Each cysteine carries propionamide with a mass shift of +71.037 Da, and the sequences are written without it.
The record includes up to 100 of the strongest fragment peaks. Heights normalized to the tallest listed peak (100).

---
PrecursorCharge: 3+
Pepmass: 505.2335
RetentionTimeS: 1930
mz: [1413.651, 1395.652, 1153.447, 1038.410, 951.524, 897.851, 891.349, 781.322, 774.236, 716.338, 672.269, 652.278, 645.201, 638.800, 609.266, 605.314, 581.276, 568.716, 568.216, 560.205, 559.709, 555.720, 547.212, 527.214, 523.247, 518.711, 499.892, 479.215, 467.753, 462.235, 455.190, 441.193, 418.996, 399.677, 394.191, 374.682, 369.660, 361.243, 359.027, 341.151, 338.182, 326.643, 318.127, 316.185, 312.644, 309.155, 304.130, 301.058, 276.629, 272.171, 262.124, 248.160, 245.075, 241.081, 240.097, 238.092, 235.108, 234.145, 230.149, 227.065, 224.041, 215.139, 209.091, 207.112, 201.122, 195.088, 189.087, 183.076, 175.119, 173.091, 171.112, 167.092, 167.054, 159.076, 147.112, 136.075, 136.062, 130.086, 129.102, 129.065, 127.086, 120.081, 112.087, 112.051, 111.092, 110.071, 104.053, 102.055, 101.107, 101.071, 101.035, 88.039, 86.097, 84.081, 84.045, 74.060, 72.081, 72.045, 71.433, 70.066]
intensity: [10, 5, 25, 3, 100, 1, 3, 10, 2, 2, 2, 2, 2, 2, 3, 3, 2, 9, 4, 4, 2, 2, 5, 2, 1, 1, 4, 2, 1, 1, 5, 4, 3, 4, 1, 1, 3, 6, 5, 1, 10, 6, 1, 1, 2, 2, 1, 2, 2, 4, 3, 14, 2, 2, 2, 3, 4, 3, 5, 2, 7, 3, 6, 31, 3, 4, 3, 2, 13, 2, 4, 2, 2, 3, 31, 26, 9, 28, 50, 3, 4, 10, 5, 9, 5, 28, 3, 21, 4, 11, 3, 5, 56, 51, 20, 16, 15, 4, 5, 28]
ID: [Carbamyl]-GHREEEQEDLTK
Estimated confidence: likely
Marked peaks:
- y1++, 74.060
- imm. E-H2O, 84.045
- imm. K-NH3, 84.081
- imm. L/I, 86.097
- imm. D, 88.039
- b1, 101.035
- imm. Q, 101.071
- imm. K, 101.107
- imm. E, 102.055
- imm. H, 110.071
- imm. R-NH3, 112.087
- y1-H2O, 129.102
- y1-NH3, 130.086
- y1, 147.112
- b3-NH3++, 189.087
- y2-H2O, 230.149
- b2, 238.092
- y2, 248.160
- b4++, 262.124
- b5-NH3++, 318.127
- b5++, 326.643
- y3, 361.243
- b3, 394.191
- b7++, 455.190
- b4, 523.247
- b9-H2O++, 568.216
- b9-NH3++, 568.716
- y5, 605.314
- y10++, 638.800
- b5, 652.278
- y6-NH3, 716.338
- b6, 781.322
- b8, 1038.410
- b9, 1153.447
- y11-H2O, 1395.652
- y11, 1413.651

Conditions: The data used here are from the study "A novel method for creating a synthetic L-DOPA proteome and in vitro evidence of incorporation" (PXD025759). Derived from Homo sapiens. Sample conditions: strain: SH-SY5Y; material: cell lysate tryptic digest (pooled, untreated cells); treatment: none (unconverted control digest); dose: none. The protease here was trypsin. MS used: Q Exactive.